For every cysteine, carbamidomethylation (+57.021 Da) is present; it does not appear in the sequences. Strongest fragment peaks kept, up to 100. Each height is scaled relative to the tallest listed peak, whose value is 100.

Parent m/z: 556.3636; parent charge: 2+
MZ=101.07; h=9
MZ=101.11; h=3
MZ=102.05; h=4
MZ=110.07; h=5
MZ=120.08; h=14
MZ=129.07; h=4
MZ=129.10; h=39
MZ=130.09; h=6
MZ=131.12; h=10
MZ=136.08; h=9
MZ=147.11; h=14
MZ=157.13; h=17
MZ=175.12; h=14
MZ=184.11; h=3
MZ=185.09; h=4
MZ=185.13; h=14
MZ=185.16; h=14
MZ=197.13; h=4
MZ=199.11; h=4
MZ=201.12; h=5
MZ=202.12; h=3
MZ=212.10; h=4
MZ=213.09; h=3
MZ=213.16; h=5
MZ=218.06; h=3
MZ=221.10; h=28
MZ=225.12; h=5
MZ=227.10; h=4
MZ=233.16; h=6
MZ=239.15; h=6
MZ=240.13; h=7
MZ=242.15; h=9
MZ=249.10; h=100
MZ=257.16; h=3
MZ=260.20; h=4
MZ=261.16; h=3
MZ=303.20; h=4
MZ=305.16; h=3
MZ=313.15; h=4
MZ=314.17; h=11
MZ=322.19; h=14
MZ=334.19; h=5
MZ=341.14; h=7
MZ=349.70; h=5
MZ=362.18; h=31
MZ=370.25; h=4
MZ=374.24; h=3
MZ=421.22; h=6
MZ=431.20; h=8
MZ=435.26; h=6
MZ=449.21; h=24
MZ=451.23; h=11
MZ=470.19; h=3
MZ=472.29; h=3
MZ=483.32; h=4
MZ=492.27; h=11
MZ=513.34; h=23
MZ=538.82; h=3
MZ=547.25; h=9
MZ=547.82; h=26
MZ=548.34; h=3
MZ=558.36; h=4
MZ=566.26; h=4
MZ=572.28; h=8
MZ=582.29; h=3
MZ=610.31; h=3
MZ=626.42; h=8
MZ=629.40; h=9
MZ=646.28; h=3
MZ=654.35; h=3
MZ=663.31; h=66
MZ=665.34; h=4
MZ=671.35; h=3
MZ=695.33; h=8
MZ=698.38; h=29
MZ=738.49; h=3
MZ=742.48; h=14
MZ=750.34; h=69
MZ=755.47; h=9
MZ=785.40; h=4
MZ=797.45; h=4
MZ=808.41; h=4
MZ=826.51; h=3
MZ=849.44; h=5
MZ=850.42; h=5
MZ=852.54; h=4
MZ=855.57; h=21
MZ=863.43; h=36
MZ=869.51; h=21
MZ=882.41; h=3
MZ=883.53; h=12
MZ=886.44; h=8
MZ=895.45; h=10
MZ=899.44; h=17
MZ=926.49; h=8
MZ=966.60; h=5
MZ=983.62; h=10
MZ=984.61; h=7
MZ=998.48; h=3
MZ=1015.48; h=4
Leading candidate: KQILAALNIK (prob. 0.90)
Modified residues: none
Calculated monoisotopic mass: 1110.7125 Da
Bond coverage: 8 of 9
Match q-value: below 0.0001
Residues the ladder does not order: A6-L7
Fragment ions:
y1-H2O: 129.10
y8: 855.57
y7: 742.48
y1: 147.11
y9: 983.62
y6: 629.40
Imm-Q: 101.07
b2-NH3: 240.13
y1-NH3: 130.09
b2-H2O: 239.15
y9-NH3: 966.60
y5: 558.36
y2: 260.20
b3: 370.25
b2: 257.16
y3: 374.24
a1: 101.11
b7: 738.49
Likely interfering peptide: QTGAEIPLGVK [z=2] - y3 303.20, y5 513.34, y6 626.42, y7 755.47, y8 826.51, y9 883.53

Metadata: Peptides were generated by digestion with trypsin. Spectra were recorded on Orbitrap Exploris 480 using HCD fragmentation.